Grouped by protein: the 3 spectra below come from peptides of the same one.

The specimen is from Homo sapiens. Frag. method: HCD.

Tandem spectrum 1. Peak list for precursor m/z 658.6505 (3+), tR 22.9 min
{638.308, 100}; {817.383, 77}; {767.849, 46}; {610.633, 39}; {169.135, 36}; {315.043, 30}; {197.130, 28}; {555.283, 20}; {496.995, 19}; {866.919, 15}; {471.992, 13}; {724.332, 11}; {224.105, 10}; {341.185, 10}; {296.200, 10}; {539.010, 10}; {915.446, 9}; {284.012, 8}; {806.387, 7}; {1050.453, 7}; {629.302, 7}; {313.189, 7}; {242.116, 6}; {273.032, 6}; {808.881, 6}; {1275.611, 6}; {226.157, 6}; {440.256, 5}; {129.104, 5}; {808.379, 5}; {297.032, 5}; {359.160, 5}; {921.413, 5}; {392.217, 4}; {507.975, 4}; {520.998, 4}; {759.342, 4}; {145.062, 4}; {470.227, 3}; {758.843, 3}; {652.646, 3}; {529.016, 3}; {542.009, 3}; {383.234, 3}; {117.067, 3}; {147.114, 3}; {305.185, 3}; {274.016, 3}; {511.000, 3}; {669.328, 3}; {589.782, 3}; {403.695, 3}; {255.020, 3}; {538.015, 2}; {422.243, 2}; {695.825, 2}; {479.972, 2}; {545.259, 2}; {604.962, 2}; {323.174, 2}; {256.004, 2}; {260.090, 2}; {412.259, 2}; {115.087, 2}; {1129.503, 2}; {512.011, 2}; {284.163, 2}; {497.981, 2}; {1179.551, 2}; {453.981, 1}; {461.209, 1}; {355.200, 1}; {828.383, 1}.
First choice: GSPVVSGDPKEDHNYSSAK
Posterior probability: 99%
Ion assignments:
147.114  y1
305.185  y3
392.217  y4
555.283  y5
669.328  y6
806.387  y7
403.695  y7 2+
921.413  y8
461.209  y8 2+
1050.453  y9
589.782  y10 2+
1275.611  y11
638.308  y11 2+
695.825  y12 2+
724.332  y13 2+
767.849  y14 2+
817.383  y15 2+
866.919  y16 2+
915.446  y17 2+
610.633  y17 3+
145.062  b2
242.116  b3
341.185  b4
440.256  b5
129.104  y1-H2O
629.302  y11-H2O 2+
758.843  y14-H2O 2+
759.342  y14-NH3 2+
808.379  y15-H2O 2+
224.105  b3-H2O
323.174  b4-H2O
422.243  b5-H2O
117.067  a2
313.189  a4
412.259  a5
652.646  prec-H2O 3+
169.135  PV-CO internal
197.130  PV internal
226.157  PK internal
260.090  SGD internal
284.163  SPV internal
296.200  PVV internal
355.200  PKE internal
359.160  VSGD internal
383.234  SPVV internal
470.227  DPKE internal
808.881  y15-H2O 2+ M+1

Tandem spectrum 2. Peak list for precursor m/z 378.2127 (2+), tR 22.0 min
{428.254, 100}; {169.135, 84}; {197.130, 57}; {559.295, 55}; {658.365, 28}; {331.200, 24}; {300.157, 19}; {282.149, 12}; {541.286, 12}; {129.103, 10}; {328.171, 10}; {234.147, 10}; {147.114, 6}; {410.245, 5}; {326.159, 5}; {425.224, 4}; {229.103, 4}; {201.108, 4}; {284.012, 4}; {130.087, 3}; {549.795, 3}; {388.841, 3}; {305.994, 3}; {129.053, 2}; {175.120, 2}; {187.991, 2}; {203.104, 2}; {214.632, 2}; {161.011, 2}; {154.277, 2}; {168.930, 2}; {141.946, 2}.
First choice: PVMPPSK
Posterior probability: 99%
Ion assignments:
147.114  y1
234.147  y2
331.200  y3
428.254  y4
214.632  y4 2+
559.295  y5
658.365  y6
197.130  b2
328.171  b3
425.224  b4
129.103  y1-H2O
130.087  y1-NH3
410.245  y4-H2O
541.286  y5-H2O
169.135  a2
201.108  MP-CO internal
229.103  MP internal
282.149  PPS internal
326.159  MPP internal

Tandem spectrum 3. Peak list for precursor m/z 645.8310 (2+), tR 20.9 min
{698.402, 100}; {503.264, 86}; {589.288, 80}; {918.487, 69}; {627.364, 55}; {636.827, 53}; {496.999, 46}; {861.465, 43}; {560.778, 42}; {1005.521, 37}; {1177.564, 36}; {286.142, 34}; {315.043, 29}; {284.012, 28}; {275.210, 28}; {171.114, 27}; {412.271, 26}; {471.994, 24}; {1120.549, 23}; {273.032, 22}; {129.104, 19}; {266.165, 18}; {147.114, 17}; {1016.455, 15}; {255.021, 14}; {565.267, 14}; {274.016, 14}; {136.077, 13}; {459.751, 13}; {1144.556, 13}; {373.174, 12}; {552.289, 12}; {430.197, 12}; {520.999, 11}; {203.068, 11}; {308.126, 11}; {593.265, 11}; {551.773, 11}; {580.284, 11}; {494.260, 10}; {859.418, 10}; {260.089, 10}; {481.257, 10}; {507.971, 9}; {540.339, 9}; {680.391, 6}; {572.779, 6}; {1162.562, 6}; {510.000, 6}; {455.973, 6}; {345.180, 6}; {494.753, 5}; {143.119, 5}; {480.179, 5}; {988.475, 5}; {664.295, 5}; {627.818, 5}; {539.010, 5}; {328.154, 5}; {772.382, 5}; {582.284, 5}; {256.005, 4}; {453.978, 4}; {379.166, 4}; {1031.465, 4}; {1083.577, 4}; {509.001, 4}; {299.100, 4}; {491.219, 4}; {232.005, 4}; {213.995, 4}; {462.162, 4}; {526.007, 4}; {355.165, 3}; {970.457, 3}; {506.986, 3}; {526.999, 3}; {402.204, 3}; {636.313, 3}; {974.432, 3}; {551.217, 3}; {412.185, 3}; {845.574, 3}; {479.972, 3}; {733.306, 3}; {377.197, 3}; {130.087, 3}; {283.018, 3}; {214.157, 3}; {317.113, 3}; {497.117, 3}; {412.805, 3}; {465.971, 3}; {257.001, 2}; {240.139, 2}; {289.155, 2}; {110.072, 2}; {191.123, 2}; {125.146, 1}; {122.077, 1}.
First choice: LGDSGYASQHKK
Posterior probability: 99%
Ion assignments:
147.114  y1
275.210  y2
412.271  y3
627.364  y5
698.402  y6
861.465  y7
918.487  y8
459.751  y8 2+
1005.521  y9
503.264  y9 2+
1120.549  y10
560.778  y10 2+
1177.564  y11
589.288  y11 2+
171.114  b2
286.142  b3
373.174  b4
430.197  b5
593.265  b6
664.295  b7
1016.455  b10
1144.556  b11
572.779  b11 2+
129.104  y1-H2O
130.087  y1-NH3
680.391  y6-H2O
494.260  y9-H2O 2+
494.753  y9-NH3 2+
551.773  y10-H2O 2+
580.284  y11-H2O 2+
355.165  b4-H2O
412.185  b5-H2O
143.119  a2
345.180  a4
402.204  a5
565.267  a6
636.827  prec-H2O 2+
203.068  DS internal
260.089  GDS internal
266.165  HK internal
308.126  SGY internal
317.113  GDSG internal
379.166  SGYA internal
481.257  SQHK internal
110.072  immonium H
136.077  immonium Y

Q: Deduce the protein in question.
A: Forkhead box protein N3 (FOXN3, O00409).

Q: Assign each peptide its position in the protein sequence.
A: PVMPPSK (3-9), GSPVVSGDPKEDHNYSSAK (323-341), LGDSGYASQHKK (409-420).

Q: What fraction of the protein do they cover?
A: Of the 490 residues in the protein, the peptides cover 38, or 8%.